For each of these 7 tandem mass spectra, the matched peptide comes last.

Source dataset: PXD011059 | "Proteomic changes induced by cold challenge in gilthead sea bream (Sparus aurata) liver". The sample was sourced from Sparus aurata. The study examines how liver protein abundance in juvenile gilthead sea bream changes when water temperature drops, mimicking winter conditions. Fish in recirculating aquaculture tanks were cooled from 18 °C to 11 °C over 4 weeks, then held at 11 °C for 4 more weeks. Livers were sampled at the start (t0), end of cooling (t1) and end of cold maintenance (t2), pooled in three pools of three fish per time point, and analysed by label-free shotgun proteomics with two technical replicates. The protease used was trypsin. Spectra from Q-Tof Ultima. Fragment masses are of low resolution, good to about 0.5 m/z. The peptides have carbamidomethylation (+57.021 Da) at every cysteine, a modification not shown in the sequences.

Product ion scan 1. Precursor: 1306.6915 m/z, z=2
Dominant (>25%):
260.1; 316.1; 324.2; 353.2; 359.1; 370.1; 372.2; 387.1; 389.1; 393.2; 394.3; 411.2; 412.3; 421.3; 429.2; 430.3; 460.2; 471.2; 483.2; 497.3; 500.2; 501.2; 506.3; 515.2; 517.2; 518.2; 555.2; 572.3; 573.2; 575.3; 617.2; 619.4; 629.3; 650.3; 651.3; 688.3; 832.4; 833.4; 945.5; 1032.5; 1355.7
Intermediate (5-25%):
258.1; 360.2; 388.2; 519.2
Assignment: VMQEEIFGPLLPILSIGSLDEAIK
Confidence: fairly high, 90%
Alternative assignments: nothing close
Annotation:
| m/z | ion |
|---|---|
| 260.1 | y2 |
| 359.1 | b3 |
| 460.2 | y4 |
| 471.2 | b4-NH3 |
| 575.3 | y5 |
| 617.2 | b5 |
| 688.3 | y6 |
| 832.4 | y8 |
| 833.4 | y8 M+1 |
| 945.5 | y9 |
| 1032.5 | y10 |
| 1355.7 | y13 |

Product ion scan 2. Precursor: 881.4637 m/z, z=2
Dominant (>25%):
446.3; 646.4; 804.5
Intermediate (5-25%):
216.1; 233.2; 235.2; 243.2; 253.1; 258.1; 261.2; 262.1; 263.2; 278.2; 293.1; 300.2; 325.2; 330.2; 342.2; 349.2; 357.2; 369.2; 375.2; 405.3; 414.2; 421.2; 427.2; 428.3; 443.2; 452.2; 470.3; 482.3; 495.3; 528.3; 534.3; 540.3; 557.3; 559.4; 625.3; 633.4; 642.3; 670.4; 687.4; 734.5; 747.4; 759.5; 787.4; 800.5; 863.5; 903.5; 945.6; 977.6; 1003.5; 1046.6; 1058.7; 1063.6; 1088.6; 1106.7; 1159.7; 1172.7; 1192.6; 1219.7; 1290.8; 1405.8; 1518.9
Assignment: IFNTNNLWISLPAMK
Confidence: high, 99%
Alternative assignments: nothing close
Annotation:
| m/z | ion |
|---|---|
| 233.2 | a2 |
| 243.2 | b2-H2O |
| 261.2 | b2 |
| 278.2 | y2 |
| 349.2 | y3 |
| 357.2 | b3-H2O |
| 375.2 | b3 |
| 428.3 | y4-H2O |
| 446.3 | y4 |
| 559.4 | y5 |
| 646.4 | y6 |
| 687.4 | b6-NH3 |
| 759.5 | y7 |
| 800.5 | b7-NH3 |
| 945.6 | y8 |
| 1003.5 | b8 |
| 1058.7 | y9 |
| 1088.6 | a9 |
| 1172.7 | y10 |

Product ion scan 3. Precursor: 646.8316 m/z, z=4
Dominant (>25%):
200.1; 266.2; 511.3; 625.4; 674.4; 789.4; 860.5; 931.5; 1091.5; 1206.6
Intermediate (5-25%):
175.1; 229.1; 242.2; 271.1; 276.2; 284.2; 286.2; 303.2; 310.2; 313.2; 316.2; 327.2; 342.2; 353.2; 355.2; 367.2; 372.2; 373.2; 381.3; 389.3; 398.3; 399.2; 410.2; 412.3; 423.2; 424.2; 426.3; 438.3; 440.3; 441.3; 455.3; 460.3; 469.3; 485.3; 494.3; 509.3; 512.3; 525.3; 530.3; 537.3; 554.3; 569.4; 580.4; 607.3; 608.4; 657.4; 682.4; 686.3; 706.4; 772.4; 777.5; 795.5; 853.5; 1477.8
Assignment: IGIAAQALGIAQASLDCAADYAHKR
Confidence: high, 99%
Alternative assignments: nothing close
Annotation:
| m/z | ion |
|---|---|
| 175.1 | y1 |
| 266.2 | b3-H2O |
| 284.2 | b3 |
| 286.2 | y2-NH3 |
| 303.2 | y2 |
| 327.2 | a4 |
| 355.2 | b4 |
| 398.3 | a5 or b9++ |
| 423.2 | y3-NH3 |
| 426.3 | b5 |
| 440.3 | y3 |
| 494.3 | y4-NH3 |
| 511.3 | y4 |
| 537.3 | b6-NH3 |
| 554.3 | b6 or b12++ |
| 607.3 | b7-H2O |
| 625.4 | b7 |
| 657.4 | y5-NH3 |
| 674.4 | y5 |
| 772.4 | y6-NH3 |
| 777.5 | b9-H2O |
| 789.4 | y6 |
| 795.5 | b9 |
| 860.5 | y7 |
| 931.5 | y8 |
| 1091.5 | y9 |
| 1206.6 | y10 |
| 1477.8 | y13 |

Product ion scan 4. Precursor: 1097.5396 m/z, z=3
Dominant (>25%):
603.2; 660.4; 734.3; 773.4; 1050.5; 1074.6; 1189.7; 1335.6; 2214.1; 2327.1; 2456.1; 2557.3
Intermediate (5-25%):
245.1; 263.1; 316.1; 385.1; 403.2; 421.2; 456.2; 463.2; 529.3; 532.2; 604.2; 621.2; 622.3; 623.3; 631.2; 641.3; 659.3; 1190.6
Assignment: SAFDEAITELDSLSEDSYKDSTLIMQLLR
Confidence: fairly high, 90%
Alternative assignments: nothing close
Annotation:
| m/z | ion |
|---|---|
| 403.2 | b4-H2O |
| 421.2 | b4 |
| 529.3 | y4 |
| 532.2 | b5-H2O |
| 603.2 | b6-H2O |
| 604.2 | b6-H2O M+1 |
| 621.2 | b6 |
| 659.3 | y11++ |
| 660.4 | y5 |
| 734.3 | b7 |
| 773.4 | y6 |
| 1050.5 | y18++ |
| 1074.6 | y9 |
| 1189.7 | y10 |
| 1190.6 | y10 M+1 |
| 1335.6 | y23++ |
| 2214.1 | y19 |
| 2327.1 | y20 |
| 2456.1 | y21 |
| 2557.3 | y22 |

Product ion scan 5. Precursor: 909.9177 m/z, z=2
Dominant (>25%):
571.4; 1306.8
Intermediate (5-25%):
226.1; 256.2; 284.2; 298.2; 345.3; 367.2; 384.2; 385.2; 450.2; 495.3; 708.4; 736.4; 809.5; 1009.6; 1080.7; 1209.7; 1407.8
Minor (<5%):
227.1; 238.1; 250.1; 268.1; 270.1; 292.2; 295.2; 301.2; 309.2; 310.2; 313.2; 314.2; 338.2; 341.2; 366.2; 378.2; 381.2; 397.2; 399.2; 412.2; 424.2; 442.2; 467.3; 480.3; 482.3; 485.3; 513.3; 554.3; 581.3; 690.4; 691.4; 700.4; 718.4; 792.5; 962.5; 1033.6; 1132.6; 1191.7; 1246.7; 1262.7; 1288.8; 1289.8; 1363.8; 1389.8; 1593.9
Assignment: AGPWTPEAATEHPEAVR
Confidence: high, 99%
Alternative assignments: nothing close
Annotation:
| m/z | ion |
|---|---|
| 226.1 | b3 |
| 256.2 | y2-H2O |
| 345.3 | y3 |
| 384.2 | a4 |
| 412.2 | b4 |
| 485.3 | a5 |
| 495.3 | b5-H2O |
| 513.3 | b5 |
| 554.3 | y5-NH3 |
| 571.4 | y5 |
| 690.4 | y6-H2O |
| 708.4 | y6 |
| 792.5 | b8-H2O |
| 1009.6 | y9 |
| 1080.7 | y10 |
| 1191.7 | y11-H2O |
| 1209.7 | y11 |
| 1288.8 | y12-H2O |
| 1306.8 | y12 |
| 1389.8 | y13-H2O |
| 1407.8 | y13 |
| 1593.9 | y14 |

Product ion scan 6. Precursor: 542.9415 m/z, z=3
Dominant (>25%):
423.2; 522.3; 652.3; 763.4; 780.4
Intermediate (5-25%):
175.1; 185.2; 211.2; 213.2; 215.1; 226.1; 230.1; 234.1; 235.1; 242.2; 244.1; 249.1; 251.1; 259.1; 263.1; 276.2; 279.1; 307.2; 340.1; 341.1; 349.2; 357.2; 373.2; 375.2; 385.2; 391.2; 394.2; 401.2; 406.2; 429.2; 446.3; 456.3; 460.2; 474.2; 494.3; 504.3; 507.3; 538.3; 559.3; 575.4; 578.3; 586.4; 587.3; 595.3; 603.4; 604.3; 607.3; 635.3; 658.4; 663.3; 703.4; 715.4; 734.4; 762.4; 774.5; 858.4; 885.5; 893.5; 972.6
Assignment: VIKDFMIQGGDFTR
Confidence: high, 99%
Alternative assignments: nothing close
Annotation:
| m/z | ion |
|---|---|
| 175.1 | y1 |
| 185.2 | a2 |
| 213.2 | b2 |
| 259.1 | y2-NH3 |
| 276.2 | y2 |
| 341.1 | b3 |
| 406.2 | y3-NH3 |
| 423.2 | y3 |
| 456.3 | b4 |
| 538.3 | y4 |
| 575.4 | a5 |
| 578.3 | y5-NH3 |
| 595.3 | y5 |
| 603.4 | b5 |
| 652.3 | y6 |
| 734.4 | b6 |
| 762.4 | y7-H2O |
| 763.4 | y7-NH3 |
| 780.4 | y7 |
| 893.5 | y8 |

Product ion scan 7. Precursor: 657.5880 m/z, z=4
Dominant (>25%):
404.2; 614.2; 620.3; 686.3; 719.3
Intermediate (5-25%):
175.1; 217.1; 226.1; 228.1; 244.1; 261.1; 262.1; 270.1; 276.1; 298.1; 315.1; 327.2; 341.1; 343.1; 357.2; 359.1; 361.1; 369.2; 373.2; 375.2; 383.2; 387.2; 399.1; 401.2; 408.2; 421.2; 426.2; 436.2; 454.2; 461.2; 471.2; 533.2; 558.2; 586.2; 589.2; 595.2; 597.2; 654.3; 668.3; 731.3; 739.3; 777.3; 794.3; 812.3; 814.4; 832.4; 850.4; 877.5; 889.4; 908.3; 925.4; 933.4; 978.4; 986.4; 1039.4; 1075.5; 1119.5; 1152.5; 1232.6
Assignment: NTTHCPTINLDKLWTLVSEQTR
Confidence: high, 99%
Alternative assignments: nothing close
Annotation:
| m/z | ion |
|---|---|
| 175.1 | y1 |
| 276.1 | y2 |
| 387.2 | y3-NH3 |
| 404.2 | y3 |
| 426.2 | a4 |
| 436.2 | b4-H2O |
| 454.2 | b4 |
| 533.2 | y4 |
| 586.2 | a5 |
| 597.2 | b5-NH3 |
| 614.2 | b5 |
| 620.3 | y5 |
| 719.3 | y6 |
| 794.3 | b7-H2O |
| 812.3 | b7 |
| 814.4 | y7-H2O |
| 832.4 | y7 |
| 889.4 | b15-H2O++ |
| 925.4 | b8 |
| 933.4 | y8 |
| 1039.4 | b9 |
| 1119.5 | y9 |
| 1152.5 | b10 |
| 1232.6 | y10 |